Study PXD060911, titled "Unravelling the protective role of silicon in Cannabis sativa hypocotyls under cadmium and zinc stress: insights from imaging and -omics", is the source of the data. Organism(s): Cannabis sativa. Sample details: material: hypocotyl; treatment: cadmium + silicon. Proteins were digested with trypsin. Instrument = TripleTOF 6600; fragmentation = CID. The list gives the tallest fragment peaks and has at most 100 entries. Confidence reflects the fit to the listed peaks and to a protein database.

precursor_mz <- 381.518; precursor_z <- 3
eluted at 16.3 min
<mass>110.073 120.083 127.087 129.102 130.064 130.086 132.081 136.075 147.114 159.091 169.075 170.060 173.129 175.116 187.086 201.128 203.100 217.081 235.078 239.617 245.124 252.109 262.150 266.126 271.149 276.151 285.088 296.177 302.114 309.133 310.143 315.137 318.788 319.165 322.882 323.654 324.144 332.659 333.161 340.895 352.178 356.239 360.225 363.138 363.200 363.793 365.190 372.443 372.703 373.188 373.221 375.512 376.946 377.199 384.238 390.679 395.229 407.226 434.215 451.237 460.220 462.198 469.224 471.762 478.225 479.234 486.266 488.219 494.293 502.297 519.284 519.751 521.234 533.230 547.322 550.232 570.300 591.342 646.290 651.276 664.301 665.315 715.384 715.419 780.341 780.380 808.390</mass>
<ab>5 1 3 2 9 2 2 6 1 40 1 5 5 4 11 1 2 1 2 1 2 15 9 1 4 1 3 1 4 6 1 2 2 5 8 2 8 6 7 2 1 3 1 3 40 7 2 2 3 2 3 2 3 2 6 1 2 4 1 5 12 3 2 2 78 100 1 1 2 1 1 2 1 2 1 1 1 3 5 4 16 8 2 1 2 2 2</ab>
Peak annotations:
- imm. H, 110.07
- imm. W, 159.09
- y1, 175.12
- internal-DT, 217.08
- y4++, 239.62
- y2-NH3, 245.12
- b2, 252.11
- y2, 262.15
- internal-HGA, 266.13
- internal-WD, 302.11
- b3, 309.13
- y5-H2O++, 323.65
- y5-NH3++, 324.14
- y5++, 332.66
- b6++, 333.16
- b4-NH3, 363.14
- y3, 363.20
- internal-HGAV, 365.19
- y6-H2O++, 373.19
- precursor-H2O+++, 375.51
- b7++, 390.68
- y4-H2O, 460.22
- y4, 478.23
- b5, 479.23
- y5-H2O, 646.29
- y5, 664.30
- b6, 665.32
- b7, 780.34
Interpretation: NHGAVWDTSR - confident, 99%
Modified residues: none; Molecular formula: C48H71N17O16; Explained intensity: 70%; Backbone bonds with an ion: 7 of 9; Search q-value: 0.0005; Protein: Expansin-like A2 (LOC115702055, A0A803NQX9); Position in protein: 193-202; Residues whose order the peaks leave open: N1-H2, A4-V5